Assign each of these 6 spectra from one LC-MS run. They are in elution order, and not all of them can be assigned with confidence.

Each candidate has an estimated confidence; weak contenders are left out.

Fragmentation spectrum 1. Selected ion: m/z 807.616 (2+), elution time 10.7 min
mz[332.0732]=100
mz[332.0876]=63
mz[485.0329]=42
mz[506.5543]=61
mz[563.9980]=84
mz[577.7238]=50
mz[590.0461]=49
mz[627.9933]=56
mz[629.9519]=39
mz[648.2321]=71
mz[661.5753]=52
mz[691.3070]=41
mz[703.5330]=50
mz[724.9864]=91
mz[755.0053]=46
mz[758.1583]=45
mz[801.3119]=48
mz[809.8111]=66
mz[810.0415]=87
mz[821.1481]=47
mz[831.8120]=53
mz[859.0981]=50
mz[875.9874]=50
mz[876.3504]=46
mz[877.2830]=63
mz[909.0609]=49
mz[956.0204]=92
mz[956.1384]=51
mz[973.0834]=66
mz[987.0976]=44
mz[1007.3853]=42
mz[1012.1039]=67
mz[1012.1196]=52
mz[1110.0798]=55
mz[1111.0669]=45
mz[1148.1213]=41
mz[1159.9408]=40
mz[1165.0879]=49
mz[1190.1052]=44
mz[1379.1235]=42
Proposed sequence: no reliable match

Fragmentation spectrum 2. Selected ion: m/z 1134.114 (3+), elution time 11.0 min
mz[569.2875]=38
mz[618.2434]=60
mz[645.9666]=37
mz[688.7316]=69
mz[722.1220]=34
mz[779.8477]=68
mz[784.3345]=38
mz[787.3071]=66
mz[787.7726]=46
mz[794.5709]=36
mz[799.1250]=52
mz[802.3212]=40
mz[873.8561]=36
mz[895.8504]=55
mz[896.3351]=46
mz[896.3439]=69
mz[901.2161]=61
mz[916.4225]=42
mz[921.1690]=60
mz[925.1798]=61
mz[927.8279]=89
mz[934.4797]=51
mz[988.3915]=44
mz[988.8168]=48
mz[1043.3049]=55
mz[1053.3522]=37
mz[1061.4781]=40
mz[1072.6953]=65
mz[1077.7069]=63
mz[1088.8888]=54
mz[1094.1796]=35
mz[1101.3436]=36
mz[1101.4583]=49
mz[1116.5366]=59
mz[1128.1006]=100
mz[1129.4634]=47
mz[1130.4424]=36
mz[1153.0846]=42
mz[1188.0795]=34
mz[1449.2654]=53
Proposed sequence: unidentified

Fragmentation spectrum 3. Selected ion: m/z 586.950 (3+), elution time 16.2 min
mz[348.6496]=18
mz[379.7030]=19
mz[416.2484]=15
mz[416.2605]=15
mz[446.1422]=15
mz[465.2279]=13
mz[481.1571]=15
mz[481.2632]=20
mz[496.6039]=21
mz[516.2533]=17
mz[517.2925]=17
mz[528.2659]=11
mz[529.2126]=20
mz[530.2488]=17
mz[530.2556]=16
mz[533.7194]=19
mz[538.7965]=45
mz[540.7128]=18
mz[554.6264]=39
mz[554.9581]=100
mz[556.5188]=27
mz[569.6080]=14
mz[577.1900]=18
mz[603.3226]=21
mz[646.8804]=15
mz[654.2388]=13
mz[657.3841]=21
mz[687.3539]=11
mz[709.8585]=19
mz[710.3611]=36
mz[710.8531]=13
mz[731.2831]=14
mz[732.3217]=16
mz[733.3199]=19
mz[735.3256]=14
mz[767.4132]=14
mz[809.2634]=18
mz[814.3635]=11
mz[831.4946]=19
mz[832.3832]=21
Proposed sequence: ENNQTLERDNELQR (confidence 35%); or none of these (confidence 65%)
Assignments: 416.26 y3, 530.26 y8^2

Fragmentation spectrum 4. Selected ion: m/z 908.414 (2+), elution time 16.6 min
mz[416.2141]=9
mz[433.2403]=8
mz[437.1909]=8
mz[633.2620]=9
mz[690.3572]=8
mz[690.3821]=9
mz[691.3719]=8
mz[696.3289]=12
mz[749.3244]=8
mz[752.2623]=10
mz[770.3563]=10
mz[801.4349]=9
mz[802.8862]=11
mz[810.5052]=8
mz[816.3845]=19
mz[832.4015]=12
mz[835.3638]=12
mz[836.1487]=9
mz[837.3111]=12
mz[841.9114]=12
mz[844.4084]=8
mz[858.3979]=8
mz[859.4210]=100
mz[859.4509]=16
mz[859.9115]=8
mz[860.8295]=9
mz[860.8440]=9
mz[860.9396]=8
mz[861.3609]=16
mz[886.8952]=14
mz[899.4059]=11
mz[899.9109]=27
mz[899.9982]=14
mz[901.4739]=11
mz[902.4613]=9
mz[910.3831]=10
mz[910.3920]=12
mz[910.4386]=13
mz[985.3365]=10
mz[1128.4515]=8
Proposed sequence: C[Carbamidomethyl]QQEGLVPEGGVEEER (confidence 45%); or none of these (confidence 55%)
Assignments: 899.41 precursor-18^2, 899.91 precursor-17^2

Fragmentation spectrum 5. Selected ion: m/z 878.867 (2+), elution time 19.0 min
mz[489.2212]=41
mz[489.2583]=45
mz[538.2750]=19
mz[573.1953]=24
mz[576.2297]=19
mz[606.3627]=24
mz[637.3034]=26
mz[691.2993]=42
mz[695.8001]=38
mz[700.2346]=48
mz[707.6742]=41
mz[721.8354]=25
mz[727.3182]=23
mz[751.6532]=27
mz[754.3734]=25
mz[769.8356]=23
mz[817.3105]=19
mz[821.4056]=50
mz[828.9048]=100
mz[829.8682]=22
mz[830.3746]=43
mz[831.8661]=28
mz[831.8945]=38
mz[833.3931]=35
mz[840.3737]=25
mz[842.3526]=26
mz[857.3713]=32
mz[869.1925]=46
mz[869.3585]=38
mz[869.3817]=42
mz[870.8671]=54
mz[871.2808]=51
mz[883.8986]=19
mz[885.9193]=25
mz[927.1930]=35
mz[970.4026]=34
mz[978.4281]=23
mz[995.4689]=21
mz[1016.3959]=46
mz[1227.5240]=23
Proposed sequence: unassigned

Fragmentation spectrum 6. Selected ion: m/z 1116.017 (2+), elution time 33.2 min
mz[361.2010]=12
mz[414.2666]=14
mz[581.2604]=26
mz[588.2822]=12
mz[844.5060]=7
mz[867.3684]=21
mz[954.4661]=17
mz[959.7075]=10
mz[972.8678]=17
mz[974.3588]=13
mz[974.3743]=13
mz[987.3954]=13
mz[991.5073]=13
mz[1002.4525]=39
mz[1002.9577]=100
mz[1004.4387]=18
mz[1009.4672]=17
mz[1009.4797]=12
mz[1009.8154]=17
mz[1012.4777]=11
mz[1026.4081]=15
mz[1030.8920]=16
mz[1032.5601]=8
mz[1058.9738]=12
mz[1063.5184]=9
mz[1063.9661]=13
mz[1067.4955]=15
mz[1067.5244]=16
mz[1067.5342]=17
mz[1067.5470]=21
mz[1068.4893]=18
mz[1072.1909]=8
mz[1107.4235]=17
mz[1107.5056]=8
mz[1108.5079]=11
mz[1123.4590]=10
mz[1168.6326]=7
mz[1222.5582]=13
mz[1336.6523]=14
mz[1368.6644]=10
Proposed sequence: no peptide assigned

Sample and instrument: The sample is from Homo sapiens. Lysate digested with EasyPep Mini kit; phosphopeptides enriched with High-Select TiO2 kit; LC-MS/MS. Conditions of this sample: strain: HEK293T; material: cell lysate; extract: TiO2 phosphopeptide enrichment. Digestion enzyme: trypsin.